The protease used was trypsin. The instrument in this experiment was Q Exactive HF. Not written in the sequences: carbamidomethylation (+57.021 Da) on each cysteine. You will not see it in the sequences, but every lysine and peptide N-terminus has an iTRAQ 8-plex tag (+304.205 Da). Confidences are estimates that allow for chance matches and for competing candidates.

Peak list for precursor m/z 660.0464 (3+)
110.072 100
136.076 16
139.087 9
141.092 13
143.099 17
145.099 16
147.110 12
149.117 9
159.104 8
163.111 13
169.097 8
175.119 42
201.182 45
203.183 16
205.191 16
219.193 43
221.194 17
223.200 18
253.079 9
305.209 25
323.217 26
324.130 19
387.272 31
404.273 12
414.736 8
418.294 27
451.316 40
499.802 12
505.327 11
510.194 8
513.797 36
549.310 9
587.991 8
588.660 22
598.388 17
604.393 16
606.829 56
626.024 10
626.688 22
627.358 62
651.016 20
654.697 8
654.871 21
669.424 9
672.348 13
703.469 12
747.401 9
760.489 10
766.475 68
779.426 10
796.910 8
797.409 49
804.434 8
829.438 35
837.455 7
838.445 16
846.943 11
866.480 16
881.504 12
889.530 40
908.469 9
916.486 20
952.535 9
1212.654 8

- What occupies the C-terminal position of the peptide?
  Lysine, K.

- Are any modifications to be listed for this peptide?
  Negative.

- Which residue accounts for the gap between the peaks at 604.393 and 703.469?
  The peaks are 99.076 apart, matching valine (V) with residue mass 99.068.

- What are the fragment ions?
  imm H at 110.072; internal-GEH at 324.130; b1 at 418.294; y1 at 451.316; b2 at 505.327; b7++ at 513.797; b8++ at 549.310; y2 at 598.388; b3 at 604.393; b9++ at 606.829; y3 at 669.424; b4 at 703.469; b5 at 760.489; y4 at 766.475; y5 at 881.504; b6 at 889.530; y6 at 952.535; b9 at 1212.654

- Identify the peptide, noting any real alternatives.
  ISVVGEHADPAFK (99%)

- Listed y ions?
  y1, y2, y3, y4, y5 and y6.

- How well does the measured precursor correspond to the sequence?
  The deviation from the calculated m/z of 660.0454 is +1.5 ppm.

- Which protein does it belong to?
  Glutathione peroxidase (C7M84_004657, A0A423TJY5), residues 22 to 34.

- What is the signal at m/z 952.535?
  The peak at m/z 952.535 is assigned to y6, which represents the last 6 residues (ADPAFK), charge 1+.